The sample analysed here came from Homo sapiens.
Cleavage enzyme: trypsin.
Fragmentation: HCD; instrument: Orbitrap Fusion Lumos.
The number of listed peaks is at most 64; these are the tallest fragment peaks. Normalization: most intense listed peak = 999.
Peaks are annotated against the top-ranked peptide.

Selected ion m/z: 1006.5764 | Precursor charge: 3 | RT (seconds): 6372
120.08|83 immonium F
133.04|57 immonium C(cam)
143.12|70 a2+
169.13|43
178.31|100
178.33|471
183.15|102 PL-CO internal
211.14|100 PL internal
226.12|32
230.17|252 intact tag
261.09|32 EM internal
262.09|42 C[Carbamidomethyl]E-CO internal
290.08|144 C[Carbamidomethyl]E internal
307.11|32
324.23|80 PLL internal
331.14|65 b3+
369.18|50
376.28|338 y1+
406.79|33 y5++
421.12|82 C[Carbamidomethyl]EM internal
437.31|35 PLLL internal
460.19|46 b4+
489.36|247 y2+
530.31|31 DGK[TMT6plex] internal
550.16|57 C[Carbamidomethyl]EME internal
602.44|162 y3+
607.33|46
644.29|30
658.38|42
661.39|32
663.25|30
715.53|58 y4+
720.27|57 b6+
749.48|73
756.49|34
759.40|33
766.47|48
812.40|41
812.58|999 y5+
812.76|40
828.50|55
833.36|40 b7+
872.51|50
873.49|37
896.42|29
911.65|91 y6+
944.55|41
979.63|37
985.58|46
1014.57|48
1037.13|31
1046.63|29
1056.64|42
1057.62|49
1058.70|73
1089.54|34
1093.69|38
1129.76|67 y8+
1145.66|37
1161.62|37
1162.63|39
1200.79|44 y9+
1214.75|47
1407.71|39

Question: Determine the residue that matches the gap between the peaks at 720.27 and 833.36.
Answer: The gap amounts to 113.09; the matching residue is leucine or isoleucine (L/I) at residue mass 113.08.

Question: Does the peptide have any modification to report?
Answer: Yes. What should be reported: carbamidomethylation on C3, a TMT 6/10/11-plex tag on K11 and a TMT 6/10/11-plex tag on K23.

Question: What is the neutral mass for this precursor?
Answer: 3016.707 Da, where the mass equals 3 times (m/z − 1.00728).

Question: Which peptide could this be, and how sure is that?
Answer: GIC[Carbamidomethyl]EMELLDGK[TMT6plex]QTLAAFVPLLLK[TMT6plex]
Est. probability: 99%
Alternatives: n/a

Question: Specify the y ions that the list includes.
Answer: y1, y2, y3, y4, y5, y6, y8 and y9.

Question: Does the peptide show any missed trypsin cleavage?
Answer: 1 in total, after K11.

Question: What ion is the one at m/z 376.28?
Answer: Peak m/z 376.28 -> y1+: the last residue (K), charge 1+.

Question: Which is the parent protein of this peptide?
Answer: Condensin complex subunit 1 (NCAPD2, Q15021), residues 998 to 1020.